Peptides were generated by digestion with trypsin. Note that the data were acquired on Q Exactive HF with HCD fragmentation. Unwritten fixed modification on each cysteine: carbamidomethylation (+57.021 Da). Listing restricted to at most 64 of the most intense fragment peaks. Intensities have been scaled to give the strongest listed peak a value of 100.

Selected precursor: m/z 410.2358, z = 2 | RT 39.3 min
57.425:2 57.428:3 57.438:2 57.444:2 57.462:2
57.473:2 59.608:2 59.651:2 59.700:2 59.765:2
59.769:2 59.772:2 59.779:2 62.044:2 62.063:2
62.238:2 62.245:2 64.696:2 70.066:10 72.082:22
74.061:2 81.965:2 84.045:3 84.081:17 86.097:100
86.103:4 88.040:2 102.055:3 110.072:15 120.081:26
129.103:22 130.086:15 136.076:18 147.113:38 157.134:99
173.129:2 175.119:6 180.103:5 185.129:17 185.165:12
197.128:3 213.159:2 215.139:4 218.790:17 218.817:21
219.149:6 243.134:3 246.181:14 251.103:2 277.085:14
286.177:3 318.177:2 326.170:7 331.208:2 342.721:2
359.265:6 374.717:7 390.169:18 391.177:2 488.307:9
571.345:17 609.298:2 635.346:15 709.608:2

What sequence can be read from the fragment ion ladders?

The neutral mass calculated from the precursor m/z 410.2358 and charge 2+ is 818.457 Da.

y ladder (C-terminus first), start = water + proton (19.018):
y1 147.113: +128.095 = K
y2 246.181: +99.068 = V
y3 359.265: +113.084 = L/I
y4 488.307: +129.042 = E
y5 635.346: +147.039 = M(+15.99)
Mass difference, last y ion to MH+: 184.12 = possibly A + L/I (order not shown)

Partial sequence: [184.12 Da]M(ox)ELVK. Any L could be I.

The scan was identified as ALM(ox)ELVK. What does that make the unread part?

The gap of 184.12 is AL, calculated 184.121.
Whole peptide: calculated 818.457 Da, measured 818.457.

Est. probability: 99%
What each peak is: {"immonium V": 72.08, "immonium E-H2O": 84.05, "immonium K-NH3": 84.08, "immonium L/I": 86.10, "immonium E": 102.06, "y1-H2O+": 129.10, "y1-NH3+": 130.09, "y1+": 147.11, "a2+": 157.13, "b2+": 185.13, "internal LV-CO": 185.17, "internal LV": 213.16, "internal EL-CO": 215.14, "internal EL": 243.13, "y2+": 246.18, "internal M(ox)E": 277.09, "y5-CH4SO++": 286.18, "y5++": 318.18, "y3+": 359.27, "y6++": 374.72, "internal LM(ox)E": 390.17, "y4+": 488.31, "y5-CH4SO+": 571.35, "y5+": 635.35}